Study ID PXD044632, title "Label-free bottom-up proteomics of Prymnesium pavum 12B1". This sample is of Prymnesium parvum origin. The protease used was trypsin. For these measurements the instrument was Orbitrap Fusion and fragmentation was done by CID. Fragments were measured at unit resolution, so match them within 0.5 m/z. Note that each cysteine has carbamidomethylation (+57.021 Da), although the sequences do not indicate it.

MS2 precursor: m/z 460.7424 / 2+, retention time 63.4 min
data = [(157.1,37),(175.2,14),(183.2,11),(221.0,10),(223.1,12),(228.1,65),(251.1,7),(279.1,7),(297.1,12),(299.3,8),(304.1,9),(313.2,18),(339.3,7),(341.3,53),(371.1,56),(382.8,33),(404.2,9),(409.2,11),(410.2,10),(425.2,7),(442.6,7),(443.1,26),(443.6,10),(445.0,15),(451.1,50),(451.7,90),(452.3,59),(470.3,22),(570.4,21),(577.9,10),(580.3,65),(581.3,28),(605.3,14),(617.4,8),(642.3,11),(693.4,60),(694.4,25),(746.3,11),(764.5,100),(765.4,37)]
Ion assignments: [(175.2, "y1 +R"), (304.1, "y2 +E"), (580.3, "y4 +EF"), (693.4, "y5 +L"), (764.5, "y6 +A"), (382.8, "y6(2+)"), (157.1, "b2 +GV"), (228.1, "b3 +A"), (341.3, "b4 +L"), (470.3, "b5 +E"), (617.4, "b6 +F"), (451.7, "p-18(2+)"), (581.3, "y4+i"), (694.4, "y5+i"), (765.4, "y6+i")]
Sequence: GVALEFER
Chance of being right: 0.99
Modifications: none
Molecular formula: C41H65N11O13
Explained intensity: 61%
Bond coverage: 6 of 7
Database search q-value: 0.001
Organism: Prymnesium parvum